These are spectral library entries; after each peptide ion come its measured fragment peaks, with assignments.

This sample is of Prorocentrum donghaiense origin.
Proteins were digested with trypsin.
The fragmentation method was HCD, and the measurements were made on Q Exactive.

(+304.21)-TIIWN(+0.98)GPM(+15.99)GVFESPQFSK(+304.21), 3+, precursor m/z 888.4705
101.071 12 imm(Q)
110.072 6
129.103 9 internal GV-CO
130.065 6
136.076 6
139.087 7
141.093 11
141.103 5
143.100 13
145.100 8
145.111 14
147.077 3
147.109 14
149.117 6
157.097 12 internal GV
159.092 12 imm(W)
159.104 5
161.111 5
163.111 6
175.119 3
181.097 6
185.093 7 internal SP
198.124 13 internal PQ-CO
201.184 32
203.184 12
205.190 10
219.194 29
221.193 10
223.201 8
226.119 45 internal PQ
238.119 5
245.096 17 internal PM(+15.99)
249.124 7 internal FE-CO
262.123 3
276.137 6
277.118 19 internal FE
302.118 18 internal GPM(+15.99)
302.151 3
305.209 14 intact tag
313.150 6 internal SPQ
320.128 5
320.165 5
346.141 3
359.136 3 internal WN(+0.98)G
362.231 9
364.152 6 internal FES
373.189 23
388.247 19
398.235 6 y4-H2O^2+
399.133 6
401.185 7 internal PM(+15.99)GV
406.258 39 b1
407.252 5
410.181 5
417.144 7 internal N(+0.98)GPM(+15.99)
451.315 36 y1
455.766 17 y5^2+
460.218 5 internal SPQF
473.338 3
474.162 3
475.315 5
491.345 10 a2
501.330 19 b2-H2O
511.229 3
518.348 3
519.342 65 b2
521.295 4
538.347 42 y2
545.238 6
573.234 3
591.331 5
600.836 5
604.431 13 a3
606.323 3
614.336 5
631.425 7
632.256 4
632.426 100 b3
649.868 8
685.414 44 y3
692.341 3
774.506 3
790.506 11 a4
796.444 7 y4-NH3
813.472 7 y4
818.506 35 b4
830.503 3
879.956 6
880.460 8
910.527 57 y5
918.517 7
933.533 30 b5
962.565 5
990.558 30 b6
997.562 21 y6
1088.613 6
1126.601 11 y7
1273.669 16 y8
1291.660 8 b9
1390.728 5 b10
Est. probability: 95%